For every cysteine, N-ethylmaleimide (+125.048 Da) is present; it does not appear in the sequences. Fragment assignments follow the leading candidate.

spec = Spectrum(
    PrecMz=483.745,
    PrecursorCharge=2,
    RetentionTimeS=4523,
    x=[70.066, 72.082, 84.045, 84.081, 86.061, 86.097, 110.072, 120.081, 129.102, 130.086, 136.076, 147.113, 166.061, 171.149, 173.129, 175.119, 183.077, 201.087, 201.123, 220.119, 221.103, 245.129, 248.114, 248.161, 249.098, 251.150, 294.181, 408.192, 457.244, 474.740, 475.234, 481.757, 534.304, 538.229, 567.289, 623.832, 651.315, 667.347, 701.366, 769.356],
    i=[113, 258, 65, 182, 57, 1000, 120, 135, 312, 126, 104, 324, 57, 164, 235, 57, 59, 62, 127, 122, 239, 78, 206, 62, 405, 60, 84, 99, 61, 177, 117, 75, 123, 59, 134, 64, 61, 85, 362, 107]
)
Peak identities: 70.066 imm. P | 84.045 imm. Q-NH3 | 84.081 imm. K-NH3 | 110.072 imm. H | 120.081 imm. F | 129.102 y1-H2O | 130.086 y1-NH3 | 136.076 imm. Y | 147.113 y1 | 248.114 b2-H2O | 249.098 b2-NH3 | 294.181 y2 | 408.192 internal PFY | 457.244 y3 | 474.740 prec-H2O^2 | 475.234 prec-NH3^2 | 701.366 y5
Plausible peptides:
1. QHPFYFK: very strong, 98%
Mods: none; Formula: C49H63N11O10; Explained intensity: 47%; Bond coverage: 4 of 6; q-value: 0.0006; Neutral mass: 965.475 Da; Stretches of unproven order: Q1-H2, P3-F4

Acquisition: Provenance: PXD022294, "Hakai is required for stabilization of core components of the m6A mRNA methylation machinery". Sample from Drosophila melanogaster. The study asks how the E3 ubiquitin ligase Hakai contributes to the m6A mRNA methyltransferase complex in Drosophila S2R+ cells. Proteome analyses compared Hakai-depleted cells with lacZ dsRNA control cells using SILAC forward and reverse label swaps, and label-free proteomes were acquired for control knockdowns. Conditions of this sample: strain: S2R+; material: cells; genotype: control knockdown (lacZ dsRNA). The sample was digested using trypsin. Mass spectrometer Q Exactive Plus, fragmentation HCD.